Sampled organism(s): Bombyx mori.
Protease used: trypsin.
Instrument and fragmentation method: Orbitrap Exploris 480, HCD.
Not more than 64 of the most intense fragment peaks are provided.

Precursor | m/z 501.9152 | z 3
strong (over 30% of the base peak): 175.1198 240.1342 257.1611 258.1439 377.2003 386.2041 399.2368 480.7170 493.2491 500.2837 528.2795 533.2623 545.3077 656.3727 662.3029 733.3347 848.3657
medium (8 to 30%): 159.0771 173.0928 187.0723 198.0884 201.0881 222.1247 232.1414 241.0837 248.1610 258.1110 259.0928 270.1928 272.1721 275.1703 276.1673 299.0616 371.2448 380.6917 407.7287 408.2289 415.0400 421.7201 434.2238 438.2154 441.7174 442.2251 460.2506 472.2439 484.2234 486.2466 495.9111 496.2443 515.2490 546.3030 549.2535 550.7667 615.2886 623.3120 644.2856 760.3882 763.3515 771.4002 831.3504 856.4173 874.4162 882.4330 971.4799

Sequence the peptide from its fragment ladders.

Charge 3+ and m/z 501.9152 put the neutral mass of the precursor at 1502.724 Da.

y ladder, starting at 19.018 for water plus a proton, read from the C-terminus:
y2 275.1703: +256.1525 = a gap that fits K + Q (order open)
y4 533.2623: +258.0920 = tentatively E + E
y5 662.3029: +129.0406 = E
y6 733.3347: +71.0318 = A
y7 848.3657: +115.0310 = D
Whole peptide (MH+) minus the last y ion: 655.37 = a gap that this step does not resolve

We read the b series from the N-terminus, starting from a proton (1.007):
b2 270.1928: +269.1855 = a gap that fits L/I + R (order open)
b3 399.2368: +129.0440 = E
b4 528.2795: +129.0427 = E
b5 656.3727: +128.0932 = K
b6 771.4002: +115.0275 = D
b8 971.4799: +200.0797 = a gap that fits A + E (order open)

These singly charged ions give only part of the sequence: <gap 269.1855>EEKDAE<gap 258.0920><gap 256.1525>.

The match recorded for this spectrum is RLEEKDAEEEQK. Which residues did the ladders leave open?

Gap 269.1855 -> RL (269.185)
Gap 258.0920 -> EE (258.085)
Gap 256.1525 -> QK (256.154)
Its calculated mass is 1502.721 Da, and the precursor gives 1502.724.

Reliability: 0.99
Peaks accounted for:
int(DA-CO)	159.0771
int(AE-CO)	173.0928
int(DA)	187.0723
int(AE)	201.0881
int(EE-H2O)	241.0837
y2-H2O	257.1611
int(EQ)	258.1110
y2-NH3	258.1439
int(EE)	259.0928
b2	270.1928
y2	275.1703
a3	371.2448
b6-H2O 2+	377.2003
b6 2+	386.2041
b3	399.2368
b7 2+	421.7201
b8 2+	486.2466
precursor-H2O 3+	495.9111
precursor-NH3 3+	496.2443
a4	500.2837
y4-H2O	515.2490
b4	528.2795
y4	533.2623
b9 2+	550.7667
b10 2+	615.2886
y5-H2O	644.2856
b5	656.3727
y5	662.3029
y6	733.3347
b6	771.4002
y7-NH3	831.3504
y7	848.3657
b8	971.4799